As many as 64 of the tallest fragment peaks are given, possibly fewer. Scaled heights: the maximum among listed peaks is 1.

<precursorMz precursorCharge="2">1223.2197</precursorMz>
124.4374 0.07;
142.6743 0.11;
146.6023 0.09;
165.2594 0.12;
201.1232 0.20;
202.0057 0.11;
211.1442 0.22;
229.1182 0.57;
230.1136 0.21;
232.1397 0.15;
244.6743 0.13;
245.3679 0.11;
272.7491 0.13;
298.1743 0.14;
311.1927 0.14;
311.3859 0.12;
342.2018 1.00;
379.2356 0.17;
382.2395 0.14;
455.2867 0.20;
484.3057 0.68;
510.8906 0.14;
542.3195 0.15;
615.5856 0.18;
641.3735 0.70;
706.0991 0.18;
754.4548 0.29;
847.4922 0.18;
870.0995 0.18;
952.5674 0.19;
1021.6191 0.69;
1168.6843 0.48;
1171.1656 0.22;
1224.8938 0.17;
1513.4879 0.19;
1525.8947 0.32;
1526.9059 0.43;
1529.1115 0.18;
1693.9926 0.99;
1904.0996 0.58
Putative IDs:
1) DIILSPLPAPLFFPGLLPLQAGR	0.99
Mass error: +2.2 ppm; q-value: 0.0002; Observed mass: 2444.425 Da; Order not shown by the fragments: D1-I2, P6-L7, P8-A9, P10-F12, P14-L16, P18-A21, G22-R23
Identified fragments: a2+ = 201.1232; int PL = 211.1442; b2+ = 229.1182; y2+ = 232.1397; int LSP = 298.1743; b3+ = 342.2018; int PLPA = 379.2356; b4+ = 455.2867; b5+ = 542.3195; y6+ = 641.3735; y7+ = 754.4548; y16++ = 847.4922; y18++ = 952.5674; y10+ = 1021.6191; y11+ = 1168.6843; y14+ = 1525.8947; y14+ M+1 = 1526.9059; y16+ = 1693.9926; y18+ = 1904.0996

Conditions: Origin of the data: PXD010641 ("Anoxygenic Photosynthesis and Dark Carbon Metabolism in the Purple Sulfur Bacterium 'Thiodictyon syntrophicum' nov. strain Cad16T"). Sample source (organism): Candidatus Thiodictyon syntrophicum str. Cad16. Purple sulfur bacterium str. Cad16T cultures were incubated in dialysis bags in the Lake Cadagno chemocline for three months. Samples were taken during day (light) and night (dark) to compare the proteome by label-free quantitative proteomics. Experimental condition: strain: Cad16T; genome: GCA_002813775.1; material: cells from in situ dialysis bag culture; medium: autotrophic Pfennig's medium II; setting: Lake Cadagno chemocline, in situ. Proteolysis was carried out with trypsin. The instrument was Q Exactive, and the fragmentation method was HCD.